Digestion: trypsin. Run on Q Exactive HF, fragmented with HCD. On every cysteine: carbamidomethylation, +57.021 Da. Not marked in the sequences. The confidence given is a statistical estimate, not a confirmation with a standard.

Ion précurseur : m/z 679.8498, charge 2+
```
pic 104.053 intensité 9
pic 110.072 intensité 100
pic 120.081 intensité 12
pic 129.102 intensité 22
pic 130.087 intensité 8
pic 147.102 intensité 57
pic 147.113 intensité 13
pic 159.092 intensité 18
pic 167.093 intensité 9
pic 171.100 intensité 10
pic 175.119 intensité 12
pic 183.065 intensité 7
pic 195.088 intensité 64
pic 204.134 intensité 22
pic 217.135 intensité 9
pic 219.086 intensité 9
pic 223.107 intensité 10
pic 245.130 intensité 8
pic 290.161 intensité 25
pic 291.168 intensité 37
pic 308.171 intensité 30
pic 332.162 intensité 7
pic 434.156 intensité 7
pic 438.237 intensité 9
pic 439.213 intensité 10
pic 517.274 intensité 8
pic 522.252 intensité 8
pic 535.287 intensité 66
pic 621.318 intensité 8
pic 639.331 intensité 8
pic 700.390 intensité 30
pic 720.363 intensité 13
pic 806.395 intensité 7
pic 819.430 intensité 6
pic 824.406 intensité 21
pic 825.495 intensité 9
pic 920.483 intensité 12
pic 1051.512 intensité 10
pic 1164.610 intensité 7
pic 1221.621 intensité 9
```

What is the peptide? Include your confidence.
HGLMTVGQPFSGK
Confidence: 0.99
Competing matches: none

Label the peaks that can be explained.
147.113,y1
204.134,y2
291.168,y3
438.237,y4
535.287,y5
720.363,y7
819.430,y8
920.483,y9
1051.512,y10
1164.610,y11
1221.621,y12
195.088,b2
308.171,b3
439.213,b4
639.331,b6
824.406,b8
129.102,y1-H2O
130.087,y1-NH3
517.274,y5-H2O
290.161,b3-H2O
522.252,b5-H2O
621.318,b6-H2O
806.395,b8-H2O
167.093,a2
217.135,int(LM-CO)
245.130,int(LM)
332.162,int(MTV)
104.053,M immonium
110.072,H immonium
120.081,F immonium

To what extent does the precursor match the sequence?
Theoretical m/z = 679.8479, thus error = +2.8 ppm.